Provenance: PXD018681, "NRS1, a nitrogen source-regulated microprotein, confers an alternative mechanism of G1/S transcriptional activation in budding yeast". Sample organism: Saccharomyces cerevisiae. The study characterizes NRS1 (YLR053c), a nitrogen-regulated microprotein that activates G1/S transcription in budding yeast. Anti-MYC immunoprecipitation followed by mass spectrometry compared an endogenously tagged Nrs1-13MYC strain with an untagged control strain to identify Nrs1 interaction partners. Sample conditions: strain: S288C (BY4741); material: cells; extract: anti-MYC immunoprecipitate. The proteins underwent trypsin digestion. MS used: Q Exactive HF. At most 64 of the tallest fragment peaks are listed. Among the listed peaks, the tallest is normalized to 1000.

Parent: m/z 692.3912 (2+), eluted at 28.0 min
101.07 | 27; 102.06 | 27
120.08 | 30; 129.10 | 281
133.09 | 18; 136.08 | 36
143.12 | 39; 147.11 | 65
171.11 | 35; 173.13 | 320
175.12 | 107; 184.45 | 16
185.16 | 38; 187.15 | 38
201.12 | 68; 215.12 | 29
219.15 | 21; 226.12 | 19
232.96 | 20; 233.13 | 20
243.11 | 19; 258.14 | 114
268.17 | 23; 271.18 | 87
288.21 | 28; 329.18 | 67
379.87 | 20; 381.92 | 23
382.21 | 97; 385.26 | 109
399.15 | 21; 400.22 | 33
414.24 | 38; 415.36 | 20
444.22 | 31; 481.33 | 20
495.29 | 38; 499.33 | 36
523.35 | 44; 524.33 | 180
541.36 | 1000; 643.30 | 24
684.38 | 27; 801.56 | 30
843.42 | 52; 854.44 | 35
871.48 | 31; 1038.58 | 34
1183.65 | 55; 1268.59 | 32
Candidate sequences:
- TVGAALTNDPRIR	high, 99%
PTMs: none
Calculated mass: 1382.7630 Da
Precursor error: +3.5 ppm
Intensity explained: 60%
Cleavages seen: 8 of 12
Fragment assignments:
y4: 541.36
a2: 173.13
y4-NH3: 524.33
b3: 258.14
y1: 175.12
b5-H2O: 382.21
b2: 201.12
b4: 329.18
y11: 1183.65
b9: 843.42
b6-H2O: 495.29
b5: 400.22
y7: 871.48
y2: 288.21